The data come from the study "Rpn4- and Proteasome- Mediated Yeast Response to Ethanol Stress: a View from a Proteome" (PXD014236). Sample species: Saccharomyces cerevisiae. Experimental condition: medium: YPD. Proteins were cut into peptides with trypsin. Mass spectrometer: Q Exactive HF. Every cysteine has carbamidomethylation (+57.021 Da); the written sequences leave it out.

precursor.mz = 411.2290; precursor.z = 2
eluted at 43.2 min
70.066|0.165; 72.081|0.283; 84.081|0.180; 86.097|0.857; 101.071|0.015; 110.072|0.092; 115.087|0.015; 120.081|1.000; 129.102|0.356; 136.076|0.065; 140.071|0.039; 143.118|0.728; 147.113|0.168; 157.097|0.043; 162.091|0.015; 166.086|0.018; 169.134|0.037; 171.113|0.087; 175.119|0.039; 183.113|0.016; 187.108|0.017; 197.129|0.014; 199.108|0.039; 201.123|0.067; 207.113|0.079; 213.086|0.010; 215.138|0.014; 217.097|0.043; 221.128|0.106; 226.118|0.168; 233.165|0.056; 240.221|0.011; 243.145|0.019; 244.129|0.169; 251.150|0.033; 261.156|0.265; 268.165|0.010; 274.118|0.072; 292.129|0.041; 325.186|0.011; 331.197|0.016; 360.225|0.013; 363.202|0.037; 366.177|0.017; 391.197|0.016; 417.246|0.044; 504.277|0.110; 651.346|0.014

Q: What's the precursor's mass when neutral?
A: 820.443 Da, calculated as (m/z − 1.00728) × 2.

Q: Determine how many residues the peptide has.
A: The peptide has 8 residues.

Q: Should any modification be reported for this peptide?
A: No, there is none to report.

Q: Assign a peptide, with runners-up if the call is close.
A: GLFSGVNK (prob. 99%)

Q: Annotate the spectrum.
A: imm. F (120.08), imm. L/I (86.10), a2 (143.12), y1-18 (129.10), imm. V (72.08), y2 (261.16), imm. K-17 (84.08), y2-17 (244.13), y1 (147.11), y5 (504.28), b2 (171.11), int(FSG-18) (274.12), y4 (417.25), int(GV) (157.10), int(FSG) (292.13), y2-18 (243.15), int(FSGV) (391.20), y6 (651.35), y3 (360.23)

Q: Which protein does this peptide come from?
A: Uncharacterized membrane protein YML131W (YML131W, Q03102), residues 347 to 354.

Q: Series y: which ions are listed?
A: y1, y2, y3, y4, y5 and y6.

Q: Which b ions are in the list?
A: b2.

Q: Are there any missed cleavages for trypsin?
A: No, none.